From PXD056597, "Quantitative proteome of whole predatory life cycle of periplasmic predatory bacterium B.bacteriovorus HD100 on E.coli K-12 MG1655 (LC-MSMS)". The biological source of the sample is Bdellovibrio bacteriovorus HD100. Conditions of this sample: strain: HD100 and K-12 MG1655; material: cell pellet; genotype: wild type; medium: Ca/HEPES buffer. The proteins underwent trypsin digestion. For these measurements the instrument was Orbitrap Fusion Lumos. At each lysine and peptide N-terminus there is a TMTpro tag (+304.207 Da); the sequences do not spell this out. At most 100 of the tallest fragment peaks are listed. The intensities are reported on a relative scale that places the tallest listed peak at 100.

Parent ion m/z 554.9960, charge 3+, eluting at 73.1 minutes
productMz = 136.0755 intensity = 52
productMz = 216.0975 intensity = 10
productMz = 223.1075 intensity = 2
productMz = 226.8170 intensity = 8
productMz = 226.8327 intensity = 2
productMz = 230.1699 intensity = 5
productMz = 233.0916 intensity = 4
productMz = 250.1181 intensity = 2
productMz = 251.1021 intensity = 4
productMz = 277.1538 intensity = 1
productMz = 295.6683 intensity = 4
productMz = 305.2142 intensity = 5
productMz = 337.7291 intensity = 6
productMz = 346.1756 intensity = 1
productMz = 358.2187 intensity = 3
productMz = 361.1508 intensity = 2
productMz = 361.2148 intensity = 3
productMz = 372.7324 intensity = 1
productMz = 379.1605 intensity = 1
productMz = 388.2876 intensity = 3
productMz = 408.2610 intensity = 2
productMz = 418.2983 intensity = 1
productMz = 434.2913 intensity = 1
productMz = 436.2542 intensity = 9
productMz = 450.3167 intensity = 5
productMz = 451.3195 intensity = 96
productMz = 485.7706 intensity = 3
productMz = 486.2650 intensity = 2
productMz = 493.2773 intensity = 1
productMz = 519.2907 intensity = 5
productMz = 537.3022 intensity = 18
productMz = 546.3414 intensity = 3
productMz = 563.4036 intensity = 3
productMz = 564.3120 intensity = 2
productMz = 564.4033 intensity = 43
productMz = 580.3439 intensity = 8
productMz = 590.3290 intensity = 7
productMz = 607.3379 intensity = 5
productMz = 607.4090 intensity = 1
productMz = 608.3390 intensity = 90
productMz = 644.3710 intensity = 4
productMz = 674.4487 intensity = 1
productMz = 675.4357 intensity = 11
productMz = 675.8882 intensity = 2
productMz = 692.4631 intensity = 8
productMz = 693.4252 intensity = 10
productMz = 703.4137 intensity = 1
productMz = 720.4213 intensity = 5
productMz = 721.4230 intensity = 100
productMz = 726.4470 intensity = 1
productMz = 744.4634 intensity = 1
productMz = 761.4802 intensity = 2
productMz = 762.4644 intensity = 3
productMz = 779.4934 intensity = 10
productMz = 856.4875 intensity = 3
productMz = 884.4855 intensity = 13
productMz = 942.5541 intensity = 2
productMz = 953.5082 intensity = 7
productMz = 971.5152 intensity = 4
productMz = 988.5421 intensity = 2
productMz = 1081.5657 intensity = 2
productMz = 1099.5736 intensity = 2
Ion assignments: 451.3195 -> y1 +K; 564.4033 -> y2 +I; 692.4631 -> y3 +Q; 779.4934 -> y4 +S; 942.5541 -> y5 +Y; 436.2542 -> b1 +M; 537.3022 -> b2 +T; 608.3390 -> b3 +A; 721.4230 -> b4 +L; 884.4855 -> b5 +Y; 971.5152 -> b6 +S; 1099.5736 -> b7 +Q; 434.2913 -> y1-NH3; 674.4487 -> y3-H2O; 675.4357 -> y3-NH3; 761.4802 -> y4-H2O; 762.4644 -> y4-NH3; 519.2907 -> b2-H2O; 590.3290 -> b3-H2O; 703.4137 -> b4-H2O; 953.5082 -> b6-H2O; 1081.5657 -> b7-H2O; 408.2610 -> a1; 580.3439 -> a3; 693.4252 -> a4; 856.4875 -> a5; 216.0975 -> internal-SQ; 223.1075 -> internal-YS-CO; 233.0916 -> internal-YS-H2O; 251.1021 -> internal-YS; 277.1538 -> internal-LY; 361.1508 -> internal-YSQ-H2O; 379.1605 -> internal-YSQ; 136.0755 -> imm. Y; 305.2142 -> cleaved tag
Best hit: MTALYSQIK
Match confidence: 0.99
Modifications: only the fixed ones; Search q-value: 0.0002; Taxon: Bdellovibrio bacteriovorus; Residues whose order the peaks leave open: none